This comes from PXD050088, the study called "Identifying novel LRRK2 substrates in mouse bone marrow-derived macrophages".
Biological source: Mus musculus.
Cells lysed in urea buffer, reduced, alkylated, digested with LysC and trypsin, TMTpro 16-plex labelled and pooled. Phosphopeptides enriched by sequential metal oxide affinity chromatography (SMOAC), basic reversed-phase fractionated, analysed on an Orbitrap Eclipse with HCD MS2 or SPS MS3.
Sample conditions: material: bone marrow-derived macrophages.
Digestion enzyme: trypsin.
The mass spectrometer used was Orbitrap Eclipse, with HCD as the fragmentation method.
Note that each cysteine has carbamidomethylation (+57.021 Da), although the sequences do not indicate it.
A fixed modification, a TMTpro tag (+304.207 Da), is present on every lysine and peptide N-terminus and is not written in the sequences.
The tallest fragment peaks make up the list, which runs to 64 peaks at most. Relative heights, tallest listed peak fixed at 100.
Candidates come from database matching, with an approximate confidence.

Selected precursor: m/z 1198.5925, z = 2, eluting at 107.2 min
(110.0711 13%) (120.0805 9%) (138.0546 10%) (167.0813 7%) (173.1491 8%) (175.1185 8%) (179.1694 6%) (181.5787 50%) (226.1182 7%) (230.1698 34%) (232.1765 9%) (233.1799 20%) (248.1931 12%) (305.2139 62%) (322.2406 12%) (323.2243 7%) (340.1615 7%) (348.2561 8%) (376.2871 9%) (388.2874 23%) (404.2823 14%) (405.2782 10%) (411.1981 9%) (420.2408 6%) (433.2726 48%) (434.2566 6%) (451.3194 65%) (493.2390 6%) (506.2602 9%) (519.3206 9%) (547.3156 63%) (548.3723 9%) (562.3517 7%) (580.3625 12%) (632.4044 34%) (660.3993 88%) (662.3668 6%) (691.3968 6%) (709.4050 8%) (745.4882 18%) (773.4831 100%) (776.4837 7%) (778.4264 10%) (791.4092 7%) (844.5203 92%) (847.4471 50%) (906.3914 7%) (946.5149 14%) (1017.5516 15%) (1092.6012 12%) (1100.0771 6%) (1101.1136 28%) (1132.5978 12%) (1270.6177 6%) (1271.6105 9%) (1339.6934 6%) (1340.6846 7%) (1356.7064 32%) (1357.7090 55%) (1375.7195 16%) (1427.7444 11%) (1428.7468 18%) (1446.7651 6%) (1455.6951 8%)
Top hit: QNLLAPQNAVS(ph)S(ph)EEK
P(correct): 99%
Elemental formula: C84[13C]14H166N22[15N]4O38P2
Error: +0.9 ppm
Intensity explained: 51%
Bonds covered: 8 of 14
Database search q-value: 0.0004
Organism: Mus musculus
Neutral mass: 2395.170 Da
Residues the ladder does not order: P6-S12
Annotated peaks:
(110.0711 13%)(unassigned) (120.0805 9%)(unassigned) (138.0546 10%)(unassigned) (167.0813 7%)(unassigned) (173.1491 8%)(unassigned) (175.1185 8%)(unassigned) (179.1694 6%)(unassigned) (181.5787 50%)(unassigned) (226.1182 7%)(int. PQ) (230.1698 34%)(unassigned) (232.1765 9%)(unassigned) (233.1799 20%)(unassigned) (248.1931 12%)(unassigned) (305.2139 62%)(cleaved tag) (322.2406 12%)(unassigned) (323.2243 7%)(unassigned) (340.1615 7%)(int. PQN) (348.2561 8%)(unassigned) (376.2871 9%)(unassigned) (388.2874 23%)(unassigned) (404.2823 14%)(unassigned) (405.2782 10%)(a1) (411.1981 9%)(int. APQN) (420.2408 6%)(unassigned) (433.2726 48%)(b1) (434.2566 6%)(unassigned) (451.3194 65%)(y1) (493.2390 6%)(unassigned) (506.2602 9%)(unassigned) (519.3206 9%)(a2) (547.3156 63%)(b2) (548.3723 9%)(unassigned) (562.3517 7%)(y2-H2O) (580.3625 12%)(y2) (632.4044 34%)(a3) (660.3993 88%)(b3) (662.3668 6%)(unassigned) (691.3968 6%)(y3-H2O) (709.4050 8%)(y3) (745.4882 18%)(a4) (773.4831 100%)(b4) (776.4837 7%)(unassigned) (778.4264 10%)(y4-H3PO4) (791.4092 7%)(unassigned) (844.5203 92%)(b5) (847.4471 50%)(unassigned) (906.3914 7%)(unassigned) (946.5149 14%)(unassigned) (1017.5516 15%)(unassigned) (1092.6012 12%)(unassigned) (1100.0771 6%)(unassigned) (1101.1136 28%)(unassigned) (1132.5978 12%)(unassigned) (1270.6177 6%)(unassigned) (1271.6105 9%)(unassigned) (1339.6934 6%)(unassigned) (1340.6846 7%)(unassigned) (1356.7064 32%)(unassigned) (1357.7090 55%)(unassigned) (1375.7195 16%)(unassigned) (1427.7444 11%)(unassigned) (1428.7468 18%)(unassigned) (1446.7651 6%)(unassigned) (1455.6951 8%)(unassigned)